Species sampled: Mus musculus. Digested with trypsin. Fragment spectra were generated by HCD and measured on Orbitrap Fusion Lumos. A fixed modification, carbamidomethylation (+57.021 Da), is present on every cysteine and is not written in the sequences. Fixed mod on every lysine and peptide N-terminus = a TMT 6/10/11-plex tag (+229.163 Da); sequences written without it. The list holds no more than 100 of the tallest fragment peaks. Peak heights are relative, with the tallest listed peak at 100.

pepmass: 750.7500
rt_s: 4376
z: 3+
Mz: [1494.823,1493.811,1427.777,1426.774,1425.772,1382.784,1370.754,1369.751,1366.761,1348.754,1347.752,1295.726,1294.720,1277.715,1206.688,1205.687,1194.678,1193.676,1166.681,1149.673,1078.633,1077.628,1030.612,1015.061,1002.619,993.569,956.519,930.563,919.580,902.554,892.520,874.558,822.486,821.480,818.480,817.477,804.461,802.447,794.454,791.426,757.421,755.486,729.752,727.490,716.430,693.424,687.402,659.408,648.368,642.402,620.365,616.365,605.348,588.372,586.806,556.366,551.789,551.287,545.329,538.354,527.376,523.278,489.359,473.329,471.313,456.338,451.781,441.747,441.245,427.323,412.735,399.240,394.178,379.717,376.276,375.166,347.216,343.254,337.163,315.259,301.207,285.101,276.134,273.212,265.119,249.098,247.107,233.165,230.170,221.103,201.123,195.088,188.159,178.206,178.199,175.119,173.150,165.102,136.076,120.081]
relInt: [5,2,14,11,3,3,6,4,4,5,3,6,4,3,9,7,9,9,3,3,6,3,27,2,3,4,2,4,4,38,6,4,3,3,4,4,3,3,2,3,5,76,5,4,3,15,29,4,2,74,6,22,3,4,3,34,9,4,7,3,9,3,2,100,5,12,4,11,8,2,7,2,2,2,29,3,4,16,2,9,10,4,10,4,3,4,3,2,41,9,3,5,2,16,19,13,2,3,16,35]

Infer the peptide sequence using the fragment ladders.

Precursor at m/z 750.7500 and 3+, hence neutral mass 2249.228 Da.

For the y series, read from the C-terminus and start from water plus a proton (19.018):
y1 376.276: +357.258 = K(+229.16)
y2 473.329: +97.053 = P
y3 620.365: +147.036 = M(+15.99)
y4 757.421: +137.056 = H
y6 956.519: +199.098 = tentatively A + Q, order unknown
Final y -> MH+: 1293.72 = an unresolved gap

b ions, from the N-terminus, starting at a proton (1.007):
b1 343.254: +342.247 = L/I with the terminal +229.16
b2 456.338: +113.084 = L/I
b3 527.376: +71.038 = A
b4 642.402: +115.026 = D
b5 755.486: +113.084 = L/I
b6 902.554: +147.068 = F
b7 1030.612: +128.058 = Q
b8 1193.676: +163.064 = Y
b9 1294.720: +101.044 = T
b11 1493.811: +199.091 = tentatively A + Q, order unknown

Putting the steps together: LLADLFQYT[199.091]HM(ox)PK. This is not a full sequence. L = Leu or Ile.

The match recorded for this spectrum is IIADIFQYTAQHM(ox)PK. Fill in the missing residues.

The gap of 199.091 is AQ, calculated 199.096.
The peptide's calculated mass is 2249.228 Da.

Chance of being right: 0.99
Peak identities: y(2)+ = 473.329, b(5)+ = 755.486, b(4)+ = 642.402, whole tag = 230.170, b(6)+ = 902.554, imm(F) = 120.081, y(3)-CH4SO+ = 556.366, y(1)+ = 376.276, b(7)+ = 1030.612, imm(Y) = 136.076, b(1)+ = 343.254, y(4)-CH4SO+ = 693.424, b(2)+ = 456.338, int. FQ = 276.134, b(8)+ isotope = 1194.678, b(8)+ = 1193.676, b(3)+ = 527.376, a(1)+ = 315.259, y(3)+ = 620.365, y(6)-CH4SO+ = 892.520, b(9)+ isotope = 1295.726, y(4)+ = 757.421, b(9)+ = 1294.720, y(7)-CH4SO+ = 993.569, a(5)+ = 727.490, a(6)+ = 874.558, int. HM(ox) = 285.101, int. YT-H2O = 247.107, a(7)+ = 1002.619, b(10)-H2O+ = 1347.752, y(5)-CH4SO+ isotope = 822.486, int. YT = 265.119, y(5)-CH4SO+ = 821.480, int. AQH = 337.163, b(11)+ = 1493.811, y(6)+ = 956.519